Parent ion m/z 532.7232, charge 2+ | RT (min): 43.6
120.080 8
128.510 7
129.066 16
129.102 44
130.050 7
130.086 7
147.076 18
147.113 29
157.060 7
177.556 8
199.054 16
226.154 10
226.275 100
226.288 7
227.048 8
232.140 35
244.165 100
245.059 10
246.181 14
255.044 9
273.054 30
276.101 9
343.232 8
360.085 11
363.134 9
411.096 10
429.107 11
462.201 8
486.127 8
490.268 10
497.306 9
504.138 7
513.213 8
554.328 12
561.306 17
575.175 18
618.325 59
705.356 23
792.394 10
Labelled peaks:
ion	m/z
int. GA	129.066
y1-H2O	129.102
y1-NH3	130.086
y1	147.113
y2-H2O	226.154
y2	244.165
a2	245.059
b2-H2O	255.044
b2	273.054
int. GAM[+15.9949]	276.101
y3	343.232
b3	360.085
int. SGAM[+15.9949]	363.134
b4-H2O	429.107
b5-H2O	486.127
y4	490.268
y5-CH4SO	497.306
b5	504.138
y6-CH4SO	554.328
y5	561.306
b6	575.175
y6	618.325
y7	705.356
y8	792.394
Leading candidate: C[+39.9949]ESSGAM[+15.9949]VPK
Reliability: likely

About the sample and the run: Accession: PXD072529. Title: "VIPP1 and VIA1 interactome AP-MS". The study's record names Synechocystis sp. PCC 6803 and Chlamydomonas reinhardtii. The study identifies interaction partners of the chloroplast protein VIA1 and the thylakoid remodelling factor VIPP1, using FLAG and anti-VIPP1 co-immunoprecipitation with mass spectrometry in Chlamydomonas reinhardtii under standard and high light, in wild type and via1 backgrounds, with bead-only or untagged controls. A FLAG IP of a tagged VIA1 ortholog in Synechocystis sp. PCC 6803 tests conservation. Digitonin lysis, anti-VIPP1 (Protein A Dynabeads) or anti-FLAG M2 immunoprecipitation, SDS-PAGE, in-gel reduction, alkylation and trypsin digestion; nano-LC C18 with Orbitrap Exploris 480 FAIMS DDA or Orbitrap Astral DIA. Protease: trypsin. Fragmented using HCD.